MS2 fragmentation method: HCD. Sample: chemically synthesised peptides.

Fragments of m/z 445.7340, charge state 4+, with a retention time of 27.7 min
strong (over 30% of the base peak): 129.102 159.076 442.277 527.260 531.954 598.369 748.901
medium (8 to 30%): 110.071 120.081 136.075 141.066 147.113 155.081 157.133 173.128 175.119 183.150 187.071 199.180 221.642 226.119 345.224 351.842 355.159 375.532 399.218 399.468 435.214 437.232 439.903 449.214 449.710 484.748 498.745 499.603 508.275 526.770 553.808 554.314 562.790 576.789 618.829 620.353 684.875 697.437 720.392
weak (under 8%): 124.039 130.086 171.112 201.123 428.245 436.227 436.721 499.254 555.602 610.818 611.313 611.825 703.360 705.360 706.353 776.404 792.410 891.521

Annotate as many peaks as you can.
mz,ion
110.071,imm H
136.075,imm Y
155.081,internal PG
159.076,a2
171.112,internal GL
175.119,y1
187.071,b2
221.642,y4^2
226.119,internal PGA
345.224,y3
355.159,internal EPGA
399.218,y16^4
399.468,y16^4 isotope
442.277,y4
499.603,y15^3
531.954,y16^3
598.369,y6
620.353,y12^2
684.875,y13^2
697.437,y7
720.392,y14^2
748.901,y15^2
891.521,y9

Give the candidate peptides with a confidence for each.
1. GEPGAEGYKGHVGVPGLR: 99%